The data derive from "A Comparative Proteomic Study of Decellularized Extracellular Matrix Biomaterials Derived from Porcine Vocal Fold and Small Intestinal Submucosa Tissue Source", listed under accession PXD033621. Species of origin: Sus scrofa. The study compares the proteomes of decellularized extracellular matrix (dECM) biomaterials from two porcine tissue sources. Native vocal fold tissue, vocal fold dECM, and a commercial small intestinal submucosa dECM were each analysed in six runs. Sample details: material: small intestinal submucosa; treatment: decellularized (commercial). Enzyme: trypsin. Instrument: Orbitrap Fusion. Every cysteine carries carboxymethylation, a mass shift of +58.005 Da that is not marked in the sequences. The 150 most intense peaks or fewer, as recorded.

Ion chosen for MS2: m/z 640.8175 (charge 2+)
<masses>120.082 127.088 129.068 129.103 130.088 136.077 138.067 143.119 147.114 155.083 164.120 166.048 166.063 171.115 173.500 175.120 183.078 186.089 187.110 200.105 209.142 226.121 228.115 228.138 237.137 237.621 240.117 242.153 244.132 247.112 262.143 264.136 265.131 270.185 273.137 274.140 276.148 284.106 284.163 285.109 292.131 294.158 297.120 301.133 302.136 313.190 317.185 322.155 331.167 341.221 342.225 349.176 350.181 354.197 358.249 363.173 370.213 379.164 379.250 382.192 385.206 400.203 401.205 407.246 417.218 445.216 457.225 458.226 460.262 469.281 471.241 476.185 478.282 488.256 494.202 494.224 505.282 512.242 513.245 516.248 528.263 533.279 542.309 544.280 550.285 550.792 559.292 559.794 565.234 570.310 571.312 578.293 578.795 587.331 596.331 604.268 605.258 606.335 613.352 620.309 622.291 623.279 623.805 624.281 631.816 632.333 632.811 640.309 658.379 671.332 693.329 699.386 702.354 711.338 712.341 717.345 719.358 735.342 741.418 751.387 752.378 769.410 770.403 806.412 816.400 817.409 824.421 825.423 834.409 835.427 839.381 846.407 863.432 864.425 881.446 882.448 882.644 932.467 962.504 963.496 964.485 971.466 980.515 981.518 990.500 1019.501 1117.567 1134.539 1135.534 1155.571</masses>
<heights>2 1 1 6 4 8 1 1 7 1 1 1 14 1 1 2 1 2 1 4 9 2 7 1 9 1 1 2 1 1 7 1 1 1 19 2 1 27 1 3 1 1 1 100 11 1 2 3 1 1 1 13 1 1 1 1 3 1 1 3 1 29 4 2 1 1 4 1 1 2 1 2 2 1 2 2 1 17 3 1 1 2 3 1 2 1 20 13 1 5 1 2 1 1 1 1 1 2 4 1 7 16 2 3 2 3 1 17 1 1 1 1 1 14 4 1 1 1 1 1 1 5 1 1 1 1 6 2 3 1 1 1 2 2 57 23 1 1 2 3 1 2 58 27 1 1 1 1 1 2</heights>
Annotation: 129.10: y1-H2O, 130.09: y1-NH3, 136.08: imm Y, 143.12: internal GL-CO, 147.11: y1, 171.12: internal GL, 200.11: internal AQ, 209.14: internal HV-CO, 237.14: internal HV, 242.15: internal GLA, 244.13: y2-H2O, 262.14: y2, 264.14: internal QY-CO, 270.19: internal VGL, 273.14: a2, 274.14: a2+i, 292.13: internal QY, 294.16: internal HVG, 301.13: b2, 302.14: b2+i, 313.19: internal LAQ, 331.17: y3-H2O, 341.22: internal VGLA, 349.18: y3, 350.18: y3+i, 363.17: internal AQY, 370.21: internal GLAQ, 379.16: internal QYS, 382.19: b3-H2O, 385.21: b7^2, 400.20: b3, 401.21: b3+i, 407.25: internal HVGL, 457.23: b4, 458.23: b4+i, 512.24: y4, 513.25: y4+i, 550.29: y10-H2O^2, 550.79: y10-H2O^2+i, 559.29: y10^2, 559.79: y10^2+i, 570.31: b5, 571.31: b5+i, 622.29: y5-H2O, 623.28: y5-NH3, 624.28: y5-NH3+i, 631.82: prec-H2O^2, 693.33: y6-H2O, 711.34: y6, 712.34: y6+i, 752.38: b7-NH3, 769.41: b7, 806.41: y7-H2O, 824.42: y7, 825.42: y7+i, 863.43: y8-H2O, 864.43: y8-NH3, 881.45: y8, 882.45: y8+i, 932.47: b8, 962.50: y9-H2O, 963.50: y9-NH3, 980.52: y9, 981.52: y9+i, 1019.50: b9, 1117.57: y10, 1134.54: b10, 1135.53: b10+i
Ranked matches:
1. YHVGLAQYSDK - confident
Modified residues: none; Chemical formula: C58H85N15O18; Error: +0.6 ppm; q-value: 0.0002; Measured neutral mass: 1279.620 Da; Residues whose order the peaks leave open: A6-Q7